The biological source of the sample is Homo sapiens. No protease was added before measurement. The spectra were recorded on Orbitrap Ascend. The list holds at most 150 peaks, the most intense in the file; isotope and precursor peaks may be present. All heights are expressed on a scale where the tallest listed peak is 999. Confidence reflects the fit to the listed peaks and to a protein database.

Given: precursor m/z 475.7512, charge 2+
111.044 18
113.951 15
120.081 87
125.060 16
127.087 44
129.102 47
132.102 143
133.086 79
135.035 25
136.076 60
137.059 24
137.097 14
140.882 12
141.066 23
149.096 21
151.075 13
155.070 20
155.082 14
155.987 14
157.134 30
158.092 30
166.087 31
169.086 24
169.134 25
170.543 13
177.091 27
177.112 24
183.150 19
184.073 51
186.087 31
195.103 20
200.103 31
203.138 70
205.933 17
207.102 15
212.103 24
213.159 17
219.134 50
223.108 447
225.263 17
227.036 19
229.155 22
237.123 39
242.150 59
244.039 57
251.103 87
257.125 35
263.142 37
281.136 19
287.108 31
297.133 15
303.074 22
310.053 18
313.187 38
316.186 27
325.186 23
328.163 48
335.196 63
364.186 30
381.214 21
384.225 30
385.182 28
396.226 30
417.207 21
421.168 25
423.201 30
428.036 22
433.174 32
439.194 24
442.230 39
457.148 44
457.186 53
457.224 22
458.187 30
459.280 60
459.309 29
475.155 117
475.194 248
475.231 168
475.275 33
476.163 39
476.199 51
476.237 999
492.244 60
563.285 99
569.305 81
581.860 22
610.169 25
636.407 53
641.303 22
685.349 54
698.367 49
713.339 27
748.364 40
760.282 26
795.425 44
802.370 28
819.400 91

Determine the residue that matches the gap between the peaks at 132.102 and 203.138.
The difference is 71.036, which corresponds to alanine (A), residue mass 71.037.

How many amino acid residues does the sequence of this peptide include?
A total of 9 residues.

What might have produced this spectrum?
1. SYLQAANAL, almost certain

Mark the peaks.
- 132.10: y1
- 136.08: imm(Y)
- 203.14: y2
- 223.11: a2
- 251.10: b2
- 257.13: int. AAN
- 313.19: int. LQA
- 328.16: int. AANA
- 364.19: b3
- 384.23: int. LQAA
- 385.18: int. QAAN
- 442.23: y5-NH3
- 492.24: b4
- 563.29: b5
- 748.36: b7
- 802.37: b8-NH3
- 819.40: b8